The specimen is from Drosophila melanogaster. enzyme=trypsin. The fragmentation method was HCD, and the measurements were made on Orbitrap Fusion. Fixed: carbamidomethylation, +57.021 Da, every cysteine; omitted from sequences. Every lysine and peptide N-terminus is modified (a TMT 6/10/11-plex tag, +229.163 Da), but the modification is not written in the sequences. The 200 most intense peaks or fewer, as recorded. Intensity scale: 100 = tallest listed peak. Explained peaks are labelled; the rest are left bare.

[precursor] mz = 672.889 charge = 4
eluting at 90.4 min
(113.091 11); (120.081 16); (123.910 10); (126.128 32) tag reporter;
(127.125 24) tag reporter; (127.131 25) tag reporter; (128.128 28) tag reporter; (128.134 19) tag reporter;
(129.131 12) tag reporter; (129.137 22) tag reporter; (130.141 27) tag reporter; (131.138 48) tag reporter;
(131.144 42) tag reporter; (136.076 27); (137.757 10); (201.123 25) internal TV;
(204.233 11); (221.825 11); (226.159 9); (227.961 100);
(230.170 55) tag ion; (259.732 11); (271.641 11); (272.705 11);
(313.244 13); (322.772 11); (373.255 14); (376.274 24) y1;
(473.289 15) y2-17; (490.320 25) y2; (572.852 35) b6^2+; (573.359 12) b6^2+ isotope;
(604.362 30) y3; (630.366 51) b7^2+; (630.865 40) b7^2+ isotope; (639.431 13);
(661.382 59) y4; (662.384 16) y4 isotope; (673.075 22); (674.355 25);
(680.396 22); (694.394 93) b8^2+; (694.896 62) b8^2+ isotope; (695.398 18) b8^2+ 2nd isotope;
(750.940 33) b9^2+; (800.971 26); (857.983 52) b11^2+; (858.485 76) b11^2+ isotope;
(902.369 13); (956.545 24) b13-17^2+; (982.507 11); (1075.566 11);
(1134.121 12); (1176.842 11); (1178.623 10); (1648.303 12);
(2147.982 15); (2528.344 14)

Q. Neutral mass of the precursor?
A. The expression (m/z − 1.00728) × 4 evaluates to 2687.527 Da.

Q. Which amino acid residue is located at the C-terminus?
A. Lysine (K)

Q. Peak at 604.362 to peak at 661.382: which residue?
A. Difference 57.020, in line with glycine (G) (residue mass 57.021).

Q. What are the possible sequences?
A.
  TIDDLKDQIVDLTVGNNK (0.99)

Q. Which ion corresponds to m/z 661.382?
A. Ion y4 is the peak at m/z 661.382: the last 4 residues (GNNK), charge 1+.

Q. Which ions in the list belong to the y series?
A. y1, y2, y3 and y4.